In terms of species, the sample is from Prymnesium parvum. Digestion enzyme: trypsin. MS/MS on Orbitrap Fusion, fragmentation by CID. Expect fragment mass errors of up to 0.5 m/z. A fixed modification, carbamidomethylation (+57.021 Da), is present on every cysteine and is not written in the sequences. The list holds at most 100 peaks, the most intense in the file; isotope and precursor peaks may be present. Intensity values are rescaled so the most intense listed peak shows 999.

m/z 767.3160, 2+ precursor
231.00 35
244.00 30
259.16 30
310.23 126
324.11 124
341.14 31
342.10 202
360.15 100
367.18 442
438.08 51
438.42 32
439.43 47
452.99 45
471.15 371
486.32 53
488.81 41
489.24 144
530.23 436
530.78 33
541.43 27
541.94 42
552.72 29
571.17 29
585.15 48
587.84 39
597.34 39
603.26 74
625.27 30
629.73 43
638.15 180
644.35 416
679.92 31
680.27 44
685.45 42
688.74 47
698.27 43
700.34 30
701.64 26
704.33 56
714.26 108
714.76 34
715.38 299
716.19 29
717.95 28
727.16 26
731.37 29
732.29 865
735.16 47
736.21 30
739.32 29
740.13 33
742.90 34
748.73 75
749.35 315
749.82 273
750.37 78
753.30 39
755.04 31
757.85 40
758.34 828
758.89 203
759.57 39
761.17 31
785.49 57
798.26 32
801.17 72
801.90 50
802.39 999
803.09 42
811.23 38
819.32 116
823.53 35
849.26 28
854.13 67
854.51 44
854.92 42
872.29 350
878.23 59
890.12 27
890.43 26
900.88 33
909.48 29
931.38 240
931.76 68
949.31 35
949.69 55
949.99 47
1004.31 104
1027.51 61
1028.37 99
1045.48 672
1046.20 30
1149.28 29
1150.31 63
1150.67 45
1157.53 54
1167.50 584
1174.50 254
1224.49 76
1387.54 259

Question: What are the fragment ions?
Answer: 310.23: y2 +YK, 367.18: y3 +G, 530.23: y4 +Y, 644.35: y5 +N, 715.38: y6 +A, 802.39: y7 +S, 931.38: y8 +E, 1045.48: y9 +N, 1174.50: y10 +E, 638.15: y11^2 +T, 259.16: b2 +[Formyl]-ET, 360.15: b3 +T, 489.24: b4 +E, 603.26: b5 +N, 732.29: b6 +E, 819.32: b7 +S, 890.43: b8 +A, 1004.31: b9 +N, 1167.50: b10 +Y, 1224.49: b11 +G, 1387.54: b12 +Y, 1027.51: y9-18, 1028.37: y9-17, 1157.53: y10-17, 342.10: b3-18, 471.15: b4-18, 585.15: b5-18, 714.26: b6-18, 872.29: b8-18, 704.33: a6, 758.34: p-18^2, 716.19: y6+i

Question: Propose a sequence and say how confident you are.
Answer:
1) [Formyl]-ETTENESANYGYK, probability 90%

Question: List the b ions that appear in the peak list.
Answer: b2, b3, b4, b5, b6, b7, b8, b9, b10, b11 and b12.

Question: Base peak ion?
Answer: The signal at m/z 802.39 is annotated y7: the last 7 residues (SANYGYK), charge 1+.